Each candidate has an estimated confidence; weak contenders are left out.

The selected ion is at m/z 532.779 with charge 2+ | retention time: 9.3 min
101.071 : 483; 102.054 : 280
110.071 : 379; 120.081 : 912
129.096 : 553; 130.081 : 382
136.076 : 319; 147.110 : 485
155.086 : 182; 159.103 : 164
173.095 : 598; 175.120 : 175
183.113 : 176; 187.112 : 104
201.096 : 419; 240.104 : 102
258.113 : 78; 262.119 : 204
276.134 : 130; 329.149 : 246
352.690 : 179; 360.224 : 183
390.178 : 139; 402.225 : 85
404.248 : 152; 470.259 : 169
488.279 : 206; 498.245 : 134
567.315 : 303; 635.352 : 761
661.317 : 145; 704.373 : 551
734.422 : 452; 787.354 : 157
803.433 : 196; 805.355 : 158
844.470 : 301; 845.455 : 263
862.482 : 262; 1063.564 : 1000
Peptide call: GGFVHYGSIK (confidence 99%)
Intensity explained: 36% | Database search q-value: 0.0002 | Measured neutral mass: 1063.543 Da | Cleavage: one end was not made by the enzyme | Residues the ladder does not order: G1-F3, G7-S8
Peak assignments:
101.071 : 483 "?"; 102.054 : 280 "?"
110.071 : 379 "immonium H"; 120.081 : 912 "immonium F"
129.096 : 553 "?"; 130.081 : 382 "?"
136.076 : 319 "immonium Y"; 147.110 : 485 "y1"
155.086 : 182 "?"; 159.103 : 164 "?"
173.095 : 598 "?"; 175.120 : 175 "?"
183.113 : 176 "?"; 187.112 : 104 "?"
201.096 : 419 "?"; 240.104 : 102 "?"
258.113 : 78 "?"; 262.119 : 204 "b3"
276.134 : 130 "?"; 329.149 : 246 "?"
352.690 : 179 "y6++"; 360.224 : 183 "?"
390.178 : 139 "?"; 402.225 : 85 "y7++"
404.248 : 152 "y4"; 470.259 : 169 "?"
488.279 : 206 "?"; 498.245 : 134 "b5"
567.315 : 303 "y5"; 635.352 : 761 "?"
661.317 : 145 "b6"; 704.373 : 551 "y6"
734.422 : 452 "?"; 787.354 : 157 "b8-H2O"
803.433 : 196 "y7"; 805.355 : 158 "b8"
844.470 : 301 "?"; 845.455 : 263 "?"
862.482 : 262 "?"; 1063.564 : 1000 "?"

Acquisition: Protease used: trypsin.